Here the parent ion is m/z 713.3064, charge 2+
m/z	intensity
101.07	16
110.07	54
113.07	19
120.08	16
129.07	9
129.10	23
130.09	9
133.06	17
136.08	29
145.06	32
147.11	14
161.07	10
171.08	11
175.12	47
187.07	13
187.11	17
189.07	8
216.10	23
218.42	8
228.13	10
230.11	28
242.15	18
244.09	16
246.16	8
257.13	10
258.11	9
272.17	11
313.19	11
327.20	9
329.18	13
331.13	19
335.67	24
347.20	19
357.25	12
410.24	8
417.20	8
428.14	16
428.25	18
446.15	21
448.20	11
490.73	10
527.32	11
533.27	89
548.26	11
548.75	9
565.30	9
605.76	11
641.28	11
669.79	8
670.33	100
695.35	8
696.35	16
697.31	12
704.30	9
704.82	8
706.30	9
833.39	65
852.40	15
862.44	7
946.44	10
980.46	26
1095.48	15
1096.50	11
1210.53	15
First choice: SGADDFYHGETAR (99%)
Theoretical neutral mass: 1424.5957 Da
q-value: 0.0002
Stretches of unproven order: G9-E10
Labelled peaks: 101.07 int(GA-CO), 110.07 immonium H, 120.08 immonium F, 129.07 int(GA), 136.08 immonium Y, 145.06 b2, 175.12 y1, 187.07 int(AD), 216.10 b3, 244.09 int(GAD), 246.16 y2, 331.13 b4, 335.67 y6(2+), 347.20 y3, 417.20 y7(2+), 428.14 b5-H2O, 446.15 b5, 448.20 int(FYH), 490.73 y8(2+), 533.27 y5, 605.76 y10(2+), 641.28 y11(2+), 669.79 y12(2+), 670.33 y6, 704.30 precursor-H2O(2+), 833.39 y7, 980.46 y8, 1095.48 y9

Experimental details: Digested with trypsin. The mass spectrometer used for acquisition was Q Exactive.